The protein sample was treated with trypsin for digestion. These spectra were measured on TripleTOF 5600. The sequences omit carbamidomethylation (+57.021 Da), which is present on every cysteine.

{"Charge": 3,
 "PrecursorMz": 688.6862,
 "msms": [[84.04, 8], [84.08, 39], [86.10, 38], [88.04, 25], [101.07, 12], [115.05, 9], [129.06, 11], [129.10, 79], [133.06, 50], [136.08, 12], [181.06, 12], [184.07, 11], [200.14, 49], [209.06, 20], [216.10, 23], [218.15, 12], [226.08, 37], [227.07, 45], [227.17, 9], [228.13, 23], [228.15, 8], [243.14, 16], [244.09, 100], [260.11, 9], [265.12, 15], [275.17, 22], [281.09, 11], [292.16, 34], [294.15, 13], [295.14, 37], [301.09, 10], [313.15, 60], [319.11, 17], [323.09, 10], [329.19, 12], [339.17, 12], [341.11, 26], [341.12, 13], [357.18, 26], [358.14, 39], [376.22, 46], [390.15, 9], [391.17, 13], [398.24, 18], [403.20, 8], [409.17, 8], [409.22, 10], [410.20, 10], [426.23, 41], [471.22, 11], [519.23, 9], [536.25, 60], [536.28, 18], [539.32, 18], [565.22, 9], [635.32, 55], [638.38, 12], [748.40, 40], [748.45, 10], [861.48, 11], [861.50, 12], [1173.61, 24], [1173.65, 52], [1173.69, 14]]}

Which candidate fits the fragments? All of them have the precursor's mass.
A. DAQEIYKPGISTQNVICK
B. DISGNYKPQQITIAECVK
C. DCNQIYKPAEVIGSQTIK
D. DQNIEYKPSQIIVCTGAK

(D)
Matches among the b and y ions: 0 for A, 0 for B, 0 for C and 11 for D.

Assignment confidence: 0.99
Peak identities:
218.15 → y2
275.17 → y3
376.22 → y4
536.25 → y5
635.32 → y6
748.40 → y7
861.48 → y8
1173.65 → y11
244.09 → b2
358.14 → b3
471.22 → b4
129.10 → y1-H2O
200.14 → y2-H2O
519.23 → y5-NH3
226.08 → b2-H2O
227.07 → b2-NH3
341.11 → b3-NH3
88.04 → a1
216.10 → a2
129.06 → int. GA
227.17 → int. II
228.13 → int. NI
243.14 → int. IE
292.16 → int. YK
295.14 → int. PSQ-H2O
301.09 → int. CTG-H2O
313.15 → int. PSQ
319.11 → int. CTG
339.17 → int. NIE-H2O
357.18 → int. NIE
390.15 → int. CTGA
426.23 → int. PSQI
539.32 → int. PSQII
638.38 → int. PSQIIV
84.04 → imm E-H2O
84.08 → imm K-NH3
86.10 → imm L/I
101.07 → imm Q
136.08 → imm Y